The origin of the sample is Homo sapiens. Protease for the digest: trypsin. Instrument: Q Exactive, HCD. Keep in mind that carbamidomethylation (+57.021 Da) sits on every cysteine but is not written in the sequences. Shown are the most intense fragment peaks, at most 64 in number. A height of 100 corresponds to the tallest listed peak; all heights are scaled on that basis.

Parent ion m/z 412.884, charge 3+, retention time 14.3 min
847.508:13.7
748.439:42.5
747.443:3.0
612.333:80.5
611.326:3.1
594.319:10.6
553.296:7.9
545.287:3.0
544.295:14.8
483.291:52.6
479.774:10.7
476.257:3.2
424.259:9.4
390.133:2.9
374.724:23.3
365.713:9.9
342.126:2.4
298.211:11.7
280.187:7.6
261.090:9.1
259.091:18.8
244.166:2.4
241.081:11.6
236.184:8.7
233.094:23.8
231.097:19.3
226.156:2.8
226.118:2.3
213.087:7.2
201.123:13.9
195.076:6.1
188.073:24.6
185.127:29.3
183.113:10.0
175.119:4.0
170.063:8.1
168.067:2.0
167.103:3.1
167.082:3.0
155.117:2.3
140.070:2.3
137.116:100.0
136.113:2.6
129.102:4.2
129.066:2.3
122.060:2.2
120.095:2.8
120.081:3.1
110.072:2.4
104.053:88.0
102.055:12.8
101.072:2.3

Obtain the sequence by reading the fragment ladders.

The precursor, m/z 412.884 with charge state 3+, has neutral mass 1235.630 Da.

y series, C-terminal residue first, counted from water plus a proton (19.018):
y1 185.127: +166.109 = R(+10.01)
y2 298.211: +113.084 = L/I
y4 483.291: +185.080 = a gap that could be A + N, or G + Q
y5 612.333: +129.042 = E
y6 748.439: +136.106 = K(+8.01)
y7 847.508: +99.069 = V
Beyond the last y ion, up to the whole peptide (MH+): 389.13 = residues not identified by this step

b series from the N-terminal end, starting value H+ (1.007):
b2 261.090: +260.083 = a gap that could be E + M
b3 390.133: +129.043 = E

That gives <260.083>EVK(+8.01)E<185.080>LR(+10.01); these steps do not settle the rest. I and L are not distinguished.

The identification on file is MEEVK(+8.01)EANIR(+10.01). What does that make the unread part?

- ME: calculated 260.083, observed 260.083
- AN: calculated 185.080, observed 185.080
Total: 1235.630 Da calculated, 1235.630 Da from the precursor.

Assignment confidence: 99%
Fragment matches: {"102.06": "imm(E)", "104.05": "imm(M)", "185.13": "y1", "231.10": "int. EE-CO", "233.09": "a2", "236.18": "int. VK(+8.01)", "241.08": "int. EE-H2O", "259.09": "int. EE", "261.09": "b2", "298.21": "y2", "374.72": "y6++", "390.13": "b3", "424.26": "y7++", "479.77": "y8-H2O++", "483.29": "y4", "544.30": "y9-H2O++", "553.30": "y9++", "594.32": "y5-H2O", "612.33": "y5", "748.44": "y6", "847.51": "y7"}